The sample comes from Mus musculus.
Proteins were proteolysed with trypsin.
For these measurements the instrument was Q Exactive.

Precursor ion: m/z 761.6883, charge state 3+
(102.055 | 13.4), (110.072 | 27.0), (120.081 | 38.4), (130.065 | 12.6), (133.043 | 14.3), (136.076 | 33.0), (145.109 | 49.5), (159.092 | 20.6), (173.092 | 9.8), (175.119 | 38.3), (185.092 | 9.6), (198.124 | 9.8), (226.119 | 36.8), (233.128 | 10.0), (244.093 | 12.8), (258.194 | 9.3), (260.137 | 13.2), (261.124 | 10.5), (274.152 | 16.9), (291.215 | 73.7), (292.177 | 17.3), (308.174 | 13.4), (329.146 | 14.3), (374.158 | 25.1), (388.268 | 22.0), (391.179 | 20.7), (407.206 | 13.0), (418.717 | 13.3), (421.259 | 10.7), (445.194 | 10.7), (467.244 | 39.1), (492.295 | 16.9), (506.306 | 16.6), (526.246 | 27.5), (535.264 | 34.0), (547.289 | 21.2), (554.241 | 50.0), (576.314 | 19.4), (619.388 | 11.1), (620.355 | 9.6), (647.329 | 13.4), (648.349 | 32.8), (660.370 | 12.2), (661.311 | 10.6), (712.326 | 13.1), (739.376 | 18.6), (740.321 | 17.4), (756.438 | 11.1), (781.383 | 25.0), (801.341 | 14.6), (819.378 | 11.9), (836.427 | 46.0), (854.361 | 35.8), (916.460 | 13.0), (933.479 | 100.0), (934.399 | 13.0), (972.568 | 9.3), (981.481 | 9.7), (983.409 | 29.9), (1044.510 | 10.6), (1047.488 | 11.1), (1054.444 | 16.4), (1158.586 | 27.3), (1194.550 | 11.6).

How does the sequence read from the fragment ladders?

Precursor: m/z 761.6883; charge: 3+; neutral mass: 2282.043 Da.

y series, read from the C-terminus, beginning at water plus a proton (19.018):
y1 175.119: +156.101 = R
y? 576.314: +401.195 = residues left unassigned
y? 739.376: +163.062 = Y
y? 836.427: +97.051 = P
y? 933.479: +97.052 = P
y? 1158.586: +225.107 = a gap that may be P + Q (this step gives no order)
Delta mass, final y ion to intact peptide (MH+): 1124.46 = residues left unassigned

b series from the N-terminal end, starting value H+ (1.007):
b1 260.137: +259.130 = D with the terminal +144.10
b2 391.179: +131.042 = M
b3 554.241: +163.062 = Y
b4 740.321: +186.080 = W
b5 854.361: +114.040 = N
b6 983.409: +129.048 = E
b7 1054.444: +71.035 = A

The complement of y 1158.586 lies 71.03 from b 1054.444: A

What the steps support is (+144.10)-DMYWNEAA[225.107 Da]PPY[401.195 Da]R; they leave the rest open.

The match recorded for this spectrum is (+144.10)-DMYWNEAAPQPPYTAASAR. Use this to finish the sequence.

- PQ: calculated 225.111, observed 225.107
- TAASA: calculated 401.191, observed 401.195
The peptide's calculated mass is 2282.055 Da.

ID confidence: almost certain, 99%
Fragment annotation:
175.12 → y1
576.31 → y6
739.38 → y7
836.43 → y8
418.72 → y8++
933.48 → y9
467.24 → y9++
1158.59 → y11
260.14 → b1
391.18 → b2
554.24 → b3
740.32 → b4
854.36 → b5
983.41 → b6
1054.44 → b7
916.46 → y9-NH3
1044.51 → y10-NH3
526.25 → a3
712.33 → a4
173.09 → internal TA
198.12 → internal PQ-CO
226.12 → internal PQ
233.13 → internal PY-CO
244.09 → internal NE
261.12 → internal PY
102.06 → imm. E
136.08 → imm. Y
159.09 → imm. W
145.11 → intact tag